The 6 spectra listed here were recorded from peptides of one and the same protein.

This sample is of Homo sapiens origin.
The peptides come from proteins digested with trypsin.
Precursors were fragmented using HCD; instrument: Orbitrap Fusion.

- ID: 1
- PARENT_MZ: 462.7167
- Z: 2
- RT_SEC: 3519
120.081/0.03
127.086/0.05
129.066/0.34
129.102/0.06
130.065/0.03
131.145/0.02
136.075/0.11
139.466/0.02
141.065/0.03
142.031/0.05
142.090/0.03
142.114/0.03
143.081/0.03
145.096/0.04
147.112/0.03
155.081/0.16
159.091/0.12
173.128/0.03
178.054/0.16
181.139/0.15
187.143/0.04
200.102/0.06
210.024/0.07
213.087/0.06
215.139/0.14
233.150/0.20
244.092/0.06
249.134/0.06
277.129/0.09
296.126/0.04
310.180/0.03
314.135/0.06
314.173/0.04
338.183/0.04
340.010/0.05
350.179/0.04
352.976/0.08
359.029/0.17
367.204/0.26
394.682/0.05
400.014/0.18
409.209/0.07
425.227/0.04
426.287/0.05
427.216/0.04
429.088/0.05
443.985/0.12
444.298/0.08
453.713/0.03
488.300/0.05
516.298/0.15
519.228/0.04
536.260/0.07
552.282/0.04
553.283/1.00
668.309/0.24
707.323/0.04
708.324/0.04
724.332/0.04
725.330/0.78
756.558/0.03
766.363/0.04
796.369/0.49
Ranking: {"GAAGDWGER[Label:13C(6)]": "99%"}
Interpreted peaks: b2+ = 129.066; AA internal = 143.081; imm. W = 159.091; y1+ = 181.139; b3+ = 200.102; AGD internal = 244.092; y2+ = 310.180; y3-NH3+ = 350.179; y3+ = 367.204; precursor-H2O++ = 453.713; y4-NH3+ = 536.260; y4+ = 553.283; y5+ = 668.309; y6-H2O+ = 707.323; y6+ = 725.330; y7+ = 796.369

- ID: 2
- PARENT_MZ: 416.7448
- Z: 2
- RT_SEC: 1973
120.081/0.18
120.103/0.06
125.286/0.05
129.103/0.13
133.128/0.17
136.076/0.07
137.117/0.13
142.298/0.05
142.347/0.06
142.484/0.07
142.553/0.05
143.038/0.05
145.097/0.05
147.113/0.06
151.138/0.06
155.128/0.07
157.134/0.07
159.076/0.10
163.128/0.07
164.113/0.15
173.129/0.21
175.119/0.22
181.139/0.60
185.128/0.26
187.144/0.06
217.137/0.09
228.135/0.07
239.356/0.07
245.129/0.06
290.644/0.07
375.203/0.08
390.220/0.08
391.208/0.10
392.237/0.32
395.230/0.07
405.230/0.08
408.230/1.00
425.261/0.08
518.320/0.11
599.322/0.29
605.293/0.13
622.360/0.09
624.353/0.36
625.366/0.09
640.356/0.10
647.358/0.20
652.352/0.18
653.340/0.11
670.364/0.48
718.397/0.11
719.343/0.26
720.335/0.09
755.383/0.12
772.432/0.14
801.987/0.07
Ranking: {"R[Label:13C(6)]ASSPFR[Label:13C(6)]": "98%"}
Interpreted peaks: imm. F = 120.081; AS internal = 159.076; y1-H2O+ = 163.128; y1-NH3+ = 164.113; y1+ = 181.139; b2-NH3+ = 217.137; PF internal = 245.129; b4-H2O+ = 390.220; b4-NH3+ = 391.208; b4+ = 408.230; y3+ = 425.261; y5+ = 599.322; a6+ = 624.353; b6+ = 652.352; y6-NH3+ = 653.340; y6+ = 670.364

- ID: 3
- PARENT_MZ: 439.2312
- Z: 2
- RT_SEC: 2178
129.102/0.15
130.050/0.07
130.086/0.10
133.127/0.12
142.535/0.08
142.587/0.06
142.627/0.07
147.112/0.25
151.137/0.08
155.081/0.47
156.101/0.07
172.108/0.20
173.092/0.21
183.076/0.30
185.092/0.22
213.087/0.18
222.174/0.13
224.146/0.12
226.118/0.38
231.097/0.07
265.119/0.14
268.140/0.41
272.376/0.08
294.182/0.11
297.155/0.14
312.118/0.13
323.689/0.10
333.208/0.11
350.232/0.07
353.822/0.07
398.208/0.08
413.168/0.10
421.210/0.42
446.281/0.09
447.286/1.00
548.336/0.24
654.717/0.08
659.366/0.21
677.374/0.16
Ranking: {"EAETPQAK[Label:2H(4)]": "99%"}
Interpreted peaks: y1-H2O+ = 133.127; y1+ = 151.137; a2+ = 173.092; b2-H2O+ = 183.076; ET-H2O internal = 213.087; y2+ = 222.174; y4++ = 224.146; PQ internal = 226.118; ET internal = 231.097; PQA internal = 297.155; b3-H2O+ = 312.118; y3-NH3+ = 333.208; y3+ = 350.232; b4-H2O+ = 413.168; y4+ = 447.286; y5+ = 548.336; y6-H2O+ = 659.366; y6+ = 677.374

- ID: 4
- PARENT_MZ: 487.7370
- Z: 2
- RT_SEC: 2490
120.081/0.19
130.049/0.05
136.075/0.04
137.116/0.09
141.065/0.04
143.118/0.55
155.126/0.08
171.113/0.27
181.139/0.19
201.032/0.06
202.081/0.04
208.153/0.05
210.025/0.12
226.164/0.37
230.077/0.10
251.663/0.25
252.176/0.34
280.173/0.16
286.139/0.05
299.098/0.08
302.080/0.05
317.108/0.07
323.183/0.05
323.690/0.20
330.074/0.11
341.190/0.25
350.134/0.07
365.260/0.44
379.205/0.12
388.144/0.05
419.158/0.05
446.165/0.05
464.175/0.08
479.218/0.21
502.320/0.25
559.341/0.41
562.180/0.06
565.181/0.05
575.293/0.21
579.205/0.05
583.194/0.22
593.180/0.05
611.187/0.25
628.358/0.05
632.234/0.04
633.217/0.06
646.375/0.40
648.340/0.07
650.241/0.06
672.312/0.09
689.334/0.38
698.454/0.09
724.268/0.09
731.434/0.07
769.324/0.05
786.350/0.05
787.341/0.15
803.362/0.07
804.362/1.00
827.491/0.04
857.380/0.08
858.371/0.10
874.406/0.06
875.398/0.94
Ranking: {"VADNSFDAK[Label:13C(6)15N(2)]": "99%"}
Interpreted peaks: imm. F = 120.081; y1-H2O+ = 137.116; a2+ = 143.118; y1+ = 155.126; b2+ = 171.113; NS internal = 202.081; y2-H2O+ = 208.153; y2+ = 226.164; DN internal = 230.077; b3+ = 286.139; DNS-H2O internal = 299.098; DNS internal = 317.108; y3-H2O+ = 323.183; y3+ = 341.190; SFD internal = 350.134; ADNS internal = 388.144; DNSF internal = 464.175; y5+ = 575.293; y6-NH3+ = 672.312; y6+ = 689.334; y7-H2O+ = 786.350; y7-NH3+ = 787.341; y7+ = 804.362; y8-H2O+ = 857.380; y8-NH3+ = 858.371; y8+ = 875.398

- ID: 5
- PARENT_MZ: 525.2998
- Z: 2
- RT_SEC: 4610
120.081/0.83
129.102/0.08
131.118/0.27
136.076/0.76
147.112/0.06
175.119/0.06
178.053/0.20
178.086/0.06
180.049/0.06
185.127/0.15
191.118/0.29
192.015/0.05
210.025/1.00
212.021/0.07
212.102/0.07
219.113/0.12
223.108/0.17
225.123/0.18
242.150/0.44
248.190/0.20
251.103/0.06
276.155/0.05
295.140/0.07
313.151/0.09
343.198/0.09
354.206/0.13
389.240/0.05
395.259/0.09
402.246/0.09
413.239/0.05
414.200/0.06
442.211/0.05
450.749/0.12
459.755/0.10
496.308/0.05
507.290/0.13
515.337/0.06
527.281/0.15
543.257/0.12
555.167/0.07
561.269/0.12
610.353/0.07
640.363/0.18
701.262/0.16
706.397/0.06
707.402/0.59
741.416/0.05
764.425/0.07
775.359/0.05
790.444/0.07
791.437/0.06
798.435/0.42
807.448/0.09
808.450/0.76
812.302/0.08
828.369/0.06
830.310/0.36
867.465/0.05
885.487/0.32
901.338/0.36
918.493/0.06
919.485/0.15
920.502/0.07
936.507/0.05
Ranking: {"LQTPNTFPK[Label:2H(4)]": "99%"}
Interpreted peaks: imm. F = 120.081; b2-NH3+ = 225.123; b2+ = 242.150; y2+ = 248.190; TPN-H2O internal = 295.140; TPN internal = 313.151; b3+ = 343.198; y6++ = 354.206; y3+ = 395.259; TPNT internal = 414.200; y8-H2O++ = 459.755; y4+ = 496.308; y5+ = 610.353; y6+ = 707.402; y7-H2O+ = 790.444; y7+ = 808.450; y8-H2O+ = 918.493; y8-NH3+ = 919.485; y8+ = 936.507

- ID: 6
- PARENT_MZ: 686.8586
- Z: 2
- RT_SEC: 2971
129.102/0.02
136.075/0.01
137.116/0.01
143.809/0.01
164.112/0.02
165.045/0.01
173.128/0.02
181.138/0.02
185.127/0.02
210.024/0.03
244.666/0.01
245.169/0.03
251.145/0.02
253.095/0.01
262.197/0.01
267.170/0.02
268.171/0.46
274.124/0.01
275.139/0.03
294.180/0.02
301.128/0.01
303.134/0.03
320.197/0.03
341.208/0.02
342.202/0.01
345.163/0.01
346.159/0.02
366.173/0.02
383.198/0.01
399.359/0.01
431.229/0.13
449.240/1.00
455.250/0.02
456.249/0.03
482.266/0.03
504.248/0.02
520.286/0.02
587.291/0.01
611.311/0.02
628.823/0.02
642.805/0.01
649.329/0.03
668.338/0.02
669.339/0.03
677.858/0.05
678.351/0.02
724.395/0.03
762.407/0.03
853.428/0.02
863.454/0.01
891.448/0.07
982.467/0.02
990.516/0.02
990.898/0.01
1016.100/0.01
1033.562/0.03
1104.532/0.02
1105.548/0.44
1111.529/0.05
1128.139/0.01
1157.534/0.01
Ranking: {"VR[Label:13C(6)]EEEIEVDSR[Label:13C(6)]": "99%"}
Interpreted peaks: y1-NH3+ = 164.112; y1+ = 181.138; b2-NH3+ = 245.169; y2-NH3+ = 251.145; b2+ = 262.197; y2+ = 268.171; IEV internal = 342.202; y3-NH3+ = 366.173; y3+ = 383.198; y4+ = 482.266; b4+ = 520.286; y5+ = 611.311; y10-NH3++ = 628.823; b5+ = 649.329; precursor-H2O++ = 677.858; precursor-NH3++ = 678.351; y6+ = 724.395; b6+ = 762.407; y7+ = 853.428; a7+ = 863.454; b7+ = 891.448; y8+ = 982.467; b8+ = 990.516; b9+ = 1105.548; y9+ = 1111.529

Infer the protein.
Nucleolar and coiled-body phosphoprotein 1 (NOLC1, Q14978).

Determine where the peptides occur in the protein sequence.
EAETPQAK (594-601), LQTPNTFPK (605-613), RASSPFR (620-626), VREEEIEVDSR (628-638), VADNSFDAK (639-647), GAAGDWGER (649-657).

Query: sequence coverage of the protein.
The peptides include 53 of the 699 residues of the protein (8%).